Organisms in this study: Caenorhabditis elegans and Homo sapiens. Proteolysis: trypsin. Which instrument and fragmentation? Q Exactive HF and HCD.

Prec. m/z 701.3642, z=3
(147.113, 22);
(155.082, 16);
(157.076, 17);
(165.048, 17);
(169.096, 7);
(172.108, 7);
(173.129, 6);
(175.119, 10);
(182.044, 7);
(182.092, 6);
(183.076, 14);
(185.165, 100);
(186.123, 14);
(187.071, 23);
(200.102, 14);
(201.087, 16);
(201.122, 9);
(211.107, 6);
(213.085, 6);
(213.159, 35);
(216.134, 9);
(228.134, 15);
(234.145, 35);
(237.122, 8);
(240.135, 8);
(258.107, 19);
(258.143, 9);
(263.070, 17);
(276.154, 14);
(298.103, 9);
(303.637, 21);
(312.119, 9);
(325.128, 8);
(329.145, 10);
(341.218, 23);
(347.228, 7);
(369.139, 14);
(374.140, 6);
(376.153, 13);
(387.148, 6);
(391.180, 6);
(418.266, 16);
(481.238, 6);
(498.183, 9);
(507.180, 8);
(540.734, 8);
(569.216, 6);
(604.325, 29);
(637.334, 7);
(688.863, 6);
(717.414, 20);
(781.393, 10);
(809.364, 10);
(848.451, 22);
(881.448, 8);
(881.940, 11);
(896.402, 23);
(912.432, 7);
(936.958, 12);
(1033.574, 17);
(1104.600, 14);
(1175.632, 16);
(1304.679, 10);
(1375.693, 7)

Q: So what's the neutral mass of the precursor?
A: The calculation (m/z − 1.00728) × 3 returns 2101.071 Da.

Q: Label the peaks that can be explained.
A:
| m/z | ion |
|---|---|
| 147.113 | y1 |
| 234.145 | y2 |
| 347.228 | y3 |
| 418.266 | y4 |
| 604.325 | y6 |
| 717.414 | y7 |
| 848.451 | y8 |
| 1033.574 | y9 |
| 1104.600 | y10 |
| 1175.632 | y11 |
| 1304.679 | y12 |
| 781.393 | y15(2+) |
| 881.448 | y17(2+) |
| 213.159 | b2 |
| 341.218 | b3 |
| 216.134 | y2-H2O |
| 201.122 | y4-NH3(2+) |
| 936.958 | y18-NH3(2+) |
| 185.165 | a2 |
| 172.108 | QA-CO internal |
| 183.076 | AE-H2O internal |
| 187.071 | EG internal |
| 200.102 | QA internal |
| 201.087 | AE internal |
| 228.134 | VQ internal |
| 258.107 | AEG internal |
| 329.145 | QAE internal |
| 387.148 | AEGE internal |

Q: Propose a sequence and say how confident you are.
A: IVQAEGEAEAAK[+57.0215]MLGEALSK
Estimated confidence: high

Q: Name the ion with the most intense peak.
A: mz=185.165; ion=a2; description=the first 2 residues (IV), charge 1+, minus CO

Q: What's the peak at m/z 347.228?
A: m/z 347.228 is assigned as y3, that is, the last 3 residues (LSK), charge 1+.

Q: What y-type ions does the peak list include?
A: y1, y2, y3, y4, y6, y7, y8, y9, y10, y11, y12, y15 and y17.